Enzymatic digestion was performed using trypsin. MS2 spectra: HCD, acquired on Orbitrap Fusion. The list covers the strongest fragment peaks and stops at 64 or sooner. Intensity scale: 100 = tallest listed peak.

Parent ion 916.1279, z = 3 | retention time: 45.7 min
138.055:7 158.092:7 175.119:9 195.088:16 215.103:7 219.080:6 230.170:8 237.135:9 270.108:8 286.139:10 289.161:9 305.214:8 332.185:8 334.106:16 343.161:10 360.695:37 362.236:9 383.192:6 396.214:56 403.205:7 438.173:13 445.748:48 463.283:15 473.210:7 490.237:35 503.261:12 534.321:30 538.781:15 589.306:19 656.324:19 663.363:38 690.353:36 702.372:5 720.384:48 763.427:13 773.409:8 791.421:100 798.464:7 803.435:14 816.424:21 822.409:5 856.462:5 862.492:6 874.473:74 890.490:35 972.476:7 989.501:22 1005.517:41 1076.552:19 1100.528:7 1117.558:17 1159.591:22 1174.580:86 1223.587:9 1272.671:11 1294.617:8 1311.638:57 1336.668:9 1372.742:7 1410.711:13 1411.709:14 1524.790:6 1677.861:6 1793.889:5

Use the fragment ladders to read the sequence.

With a charge of 3+, the precursor at m/z 916.1279 amounts to 2745.362 Da as a neutral molecule.

In the y series, reading runs from the C-terminus and begins at water plus a proton (19.018):
y1 175.119: +156.101 = R
y? 289.161: +114.042 = perhaps N, or G + G
y? 403.205: +114.044 = N
y? 490.237: +87.032 = S
y? 589.306: +99.069 = V
y? 690.353: +101.047 = T
y? 803.435: +113.082 = L/I
y? 874.473: +71.038 = A
y? 989.501: +115.028 = D
y? 1117.558: +128.057 = Q
y? 1174.580: +57.022 = G
y? 1311.638: +137.058 = H
y? 1410.711: +99.073 = V
MH+ exceeds the last y ion by 1335.66, corresponding to a gap, left open

From a start of one proton (1.007), the b ions read from the N-terminal end:
b1 362.236: +361.229 = G with the terminal +304.21
b2 463.283: +101.047 = T
b3 534.321: +71.038 = A
b4 663.363: +129.042 = E
b5 720.384: +57.021 = G
b6 791.421: +71.037 = A
b7 890.490: +99.069 = V
b8 1005.517: +115.027 = D
b9 1076.552: +71.035 = A
b10 1223.587: +147.035 = M(+15.99)
b11 1336.668: +113.081 = L/I

These steps get as far as [+304.2071]-GTAEGAVDAM[+15.9949]LVHGQDALTVSN{114.042}R, leaving the gaps open. Read L as L or I.

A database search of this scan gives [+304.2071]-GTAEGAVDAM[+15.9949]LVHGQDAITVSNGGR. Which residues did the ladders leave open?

114.042: GG, 114.043 by calculation
Total: 2745.368 Da calculated, 2745.362 Da from the precursor.

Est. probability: 0.99
Assigned peaks: b6 at 791.421; y12 at 1174.580; y9 at 874.473; y13 at 1311.638; b5 at 720.384; b8 at 1005.517; b4 at 663.363; y7 at 690.353; b7 at 890.490; y5 at 490.237; b3 at 534.321; b10-CH4SO at 1159.591; y10 at 989.501; y13^2 at 656.324; b9 at 1076.552; y6 at 589.306; y11 at 1117.558; HG internal at 195.088; DAM[+15.9949] internal at 334.106; b2 at 463.283; y14 13C at 1411.709; y8 at 803.435; y14 at 1410.711; HGQD internal at 438.173; a6 at 763.427; b11-CH4SO at 1272.671; GAVD internal at 343.161; AVD internal at 286.139; VH internal at 237.135; b1 at 362.236; y3 at 289.161; b11 at 1336.668; y1 at 175.119; b10 at 1223.587; b6-H2O at 773.409; y13-NH3 at 1294.617; intact tag at 305.214; y5-NH3 at 473.210; y11-NH3 at 1100.528; y1-NH3 at 158.092; VD internal at 215.103; b17^2 at 972.476; y4 at 403.205; AM[+15.9949] internal at 219.080; a7 at 862.492; y17-CH4SO at 1677.861; b5-H2O at 702.372; y9-H2O at 856.462